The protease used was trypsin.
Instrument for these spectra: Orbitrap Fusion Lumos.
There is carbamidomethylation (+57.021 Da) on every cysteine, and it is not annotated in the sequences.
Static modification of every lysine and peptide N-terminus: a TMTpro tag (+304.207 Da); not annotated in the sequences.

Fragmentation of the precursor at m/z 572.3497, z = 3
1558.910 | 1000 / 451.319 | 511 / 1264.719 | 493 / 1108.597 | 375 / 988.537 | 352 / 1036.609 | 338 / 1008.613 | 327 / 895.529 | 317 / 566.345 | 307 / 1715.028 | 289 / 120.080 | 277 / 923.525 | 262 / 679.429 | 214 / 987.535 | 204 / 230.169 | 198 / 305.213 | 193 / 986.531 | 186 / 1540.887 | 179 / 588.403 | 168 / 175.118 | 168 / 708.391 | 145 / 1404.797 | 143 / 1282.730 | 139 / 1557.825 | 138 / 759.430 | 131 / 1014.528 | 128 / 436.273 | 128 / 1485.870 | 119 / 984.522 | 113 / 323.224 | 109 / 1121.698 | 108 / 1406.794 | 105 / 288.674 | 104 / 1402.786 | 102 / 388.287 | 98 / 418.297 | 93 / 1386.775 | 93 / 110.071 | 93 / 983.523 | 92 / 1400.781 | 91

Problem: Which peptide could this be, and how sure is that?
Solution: RDLSFLLDK, 0.99

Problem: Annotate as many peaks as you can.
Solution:
| m/z | ion |
|---|---|
| 120.080 | imm F |
| 288.674 | b_2 2+ |
| 305.213 | intact tag |
| 451.319 | y_1 |
| 566.345 | y_2 |
| 679.429 | y_3 |
| 759.430 | b_4-NH3 |
| 895.529 | a_5 |
| 923.525 | b_5 |
| 1008.613 | a_6 |
| 1036.609 | b_6 |
| 1264.719 | b_8 |
| 1715.028 | precursor |

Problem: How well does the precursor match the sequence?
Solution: The theoretical value, m/z 572.3498, yields a relative error of -0.1 ppm.

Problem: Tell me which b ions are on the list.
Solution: b2, b5, b6 and b8.

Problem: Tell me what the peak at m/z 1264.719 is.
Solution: m/z 1264.719 is labelled b_8, which refers to the first 8 residues (RDLSFLLD), charge 1+.

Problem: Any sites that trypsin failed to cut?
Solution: Missed sites: 1, after R1.